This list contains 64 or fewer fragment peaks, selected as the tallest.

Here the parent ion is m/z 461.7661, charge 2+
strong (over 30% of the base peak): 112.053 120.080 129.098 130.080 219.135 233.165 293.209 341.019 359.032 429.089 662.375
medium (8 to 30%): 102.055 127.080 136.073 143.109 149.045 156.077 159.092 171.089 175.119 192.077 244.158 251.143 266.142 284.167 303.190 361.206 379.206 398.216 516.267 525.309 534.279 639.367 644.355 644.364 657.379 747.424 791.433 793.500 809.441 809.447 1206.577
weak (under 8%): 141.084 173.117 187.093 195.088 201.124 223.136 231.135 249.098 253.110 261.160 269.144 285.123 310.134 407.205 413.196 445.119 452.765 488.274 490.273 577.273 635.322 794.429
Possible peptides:
* LFHQLHK (85%)
PTMs: none; Formula: C44H67N13O9; Theoretical neutral mass: 921.5185 Da; Precursor error: -0.9 ppm; Explained intensity: 26%; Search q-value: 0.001; Neutral mass: 921.518 Da
Peak annotations:
662.375 y5
120.080 imm F
233.165 a2
525.309 y4
809.441 y6
284.167 y2
398.216 b3
379.206 HQL internal
516.267 HQLH internal
639.367 b5
452.765 prec-H2O++
261.160 b2
413.196 FHQ internal

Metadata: Peptides were generated by digestion with trypsin.